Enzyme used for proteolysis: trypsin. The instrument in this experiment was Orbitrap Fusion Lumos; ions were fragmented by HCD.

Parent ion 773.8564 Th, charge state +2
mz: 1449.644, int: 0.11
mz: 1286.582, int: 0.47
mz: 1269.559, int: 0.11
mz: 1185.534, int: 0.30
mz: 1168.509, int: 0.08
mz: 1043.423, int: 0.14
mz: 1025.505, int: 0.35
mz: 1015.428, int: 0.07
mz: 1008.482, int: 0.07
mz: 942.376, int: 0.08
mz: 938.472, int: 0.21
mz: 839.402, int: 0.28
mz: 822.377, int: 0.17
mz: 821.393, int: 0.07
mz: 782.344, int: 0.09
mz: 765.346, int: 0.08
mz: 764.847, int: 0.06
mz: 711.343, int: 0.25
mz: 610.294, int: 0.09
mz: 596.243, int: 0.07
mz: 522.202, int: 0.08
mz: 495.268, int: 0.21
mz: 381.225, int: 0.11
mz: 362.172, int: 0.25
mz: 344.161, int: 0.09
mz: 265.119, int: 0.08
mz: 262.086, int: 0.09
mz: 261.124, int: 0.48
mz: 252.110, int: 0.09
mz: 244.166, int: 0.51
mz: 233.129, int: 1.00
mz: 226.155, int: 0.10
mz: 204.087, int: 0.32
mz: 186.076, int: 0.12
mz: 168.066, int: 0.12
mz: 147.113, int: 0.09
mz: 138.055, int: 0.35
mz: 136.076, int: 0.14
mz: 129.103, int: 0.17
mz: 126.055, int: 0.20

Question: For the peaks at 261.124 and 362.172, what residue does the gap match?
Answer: Spacing 101.048 -> threonine (T), residue mass 101.048.

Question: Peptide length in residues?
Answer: Length: 13 residues.

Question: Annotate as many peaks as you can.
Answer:
ion	m/z
y1 +K	147.113
y2 +P	244.166
y3 +H	381.225
y4 +N	495.268
y5 +D	610.294
y6 +T	711.343
y7 +Q	839.402
y8 +V	938.472
y9 +S	1025.505
y10 +C(+57.02)	1185.534
y11 +T	1286.582
y12 +Y	1449.644
b2 +PY	261.124
b3 +T	362.172
b4 +C(+57.02)	522.202
y1-H2O	129.103
y2-H2O	226.155
y7-H2O	821.393
y7-NH3	822.377
y9-NH3	1008.482
y10-NH3	1168.509
y11-NH3	1269.559
b3-H2O	344.161
a2	233.129
parent-H2O 2+	764.847
parent-NH3 2+	765.346
internal-NH	252.110
internal-TC(+57.02)	262.086
internal-YT	265.119
Y immonium	136.076

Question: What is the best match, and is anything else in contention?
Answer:
1. PYTC(+57.02)SVQTDNHPK - near certain, 99%

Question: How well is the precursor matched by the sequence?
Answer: The calculated value is m/z 773.8514, and the resulting error is +6.5 ppm.

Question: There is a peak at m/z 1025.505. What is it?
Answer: m/z 1025.505 is labelled y9, which refers to the last 9 residues (SVQTDNHPK), charge 1+.

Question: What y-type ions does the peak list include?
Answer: y1, y2, y3, y4, y5, y6, y7, y8, y9, y10, y11 and y12.

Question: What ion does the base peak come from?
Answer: The signal at m/z 233.129 is annotated a2: the first 2 residues (PY), charge 1+, minus CO.